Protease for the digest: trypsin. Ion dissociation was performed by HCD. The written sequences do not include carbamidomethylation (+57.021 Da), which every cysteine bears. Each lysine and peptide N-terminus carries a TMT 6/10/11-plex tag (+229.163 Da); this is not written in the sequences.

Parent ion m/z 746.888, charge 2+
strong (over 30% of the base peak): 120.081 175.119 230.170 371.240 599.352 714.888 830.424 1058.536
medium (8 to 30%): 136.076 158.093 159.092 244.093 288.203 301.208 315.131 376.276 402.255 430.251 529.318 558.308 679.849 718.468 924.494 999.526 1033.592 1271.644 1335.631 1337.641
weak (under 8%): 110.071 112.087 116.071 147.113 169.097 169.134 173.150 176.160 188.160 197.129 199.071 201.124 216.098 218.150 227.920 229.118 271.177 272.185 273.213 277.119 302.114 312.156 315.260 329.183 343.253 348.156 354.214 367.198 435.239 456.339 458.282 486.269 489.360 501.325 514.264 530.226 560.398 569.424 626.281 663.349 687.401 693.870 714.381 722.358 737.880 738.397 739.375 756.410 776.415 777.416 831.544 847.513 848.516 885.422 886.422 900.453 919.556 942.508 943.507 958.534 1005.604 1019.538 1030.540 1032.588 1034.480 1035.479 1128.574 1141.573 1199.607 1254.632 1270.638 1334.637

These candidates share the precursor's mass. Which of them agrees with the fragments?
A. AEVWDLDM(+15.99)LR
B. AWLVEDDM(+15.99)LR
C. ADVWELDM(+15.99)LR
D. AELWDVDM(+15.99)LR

Candidate A. b and y ion matches: 10 for A, 6 for B, 8 for C and 7 for D.

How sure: 99%
Marked peaks:
714.888 → parent-CH4SO++
230.170 → whole tag
830.424 → b5+
175.119 → y1+
1058.536 → b7+
371.240 → y3-CH4SO+
599.352 → y5-CH4SO+
430.251 → b2+
529.318 → b3+
159.092 → immonium W
301.208 → b1+
999.526 → y8-CH4SO+
158.093 → y1-NH3+
288.203 → y2+
402.255 → a2+
900.453 → y7-CH4SO+
273.213 → a1+
943.507 → b6+
1141.573 → b8-CH4SO+
1030.540 → a7+
271.177 → y2-NH3+
1128.574 → y9-CH4SO+
112.087 → immonium R-NH3
501.325 → a3+
435.239 → y3+
486.269 → y4-CH4SO+
514.264 → int. VWDL
714.381 → y6-CH4SO+
530.226 → int. EVWD
737.880 → parent-H2O++
663.349 → y5+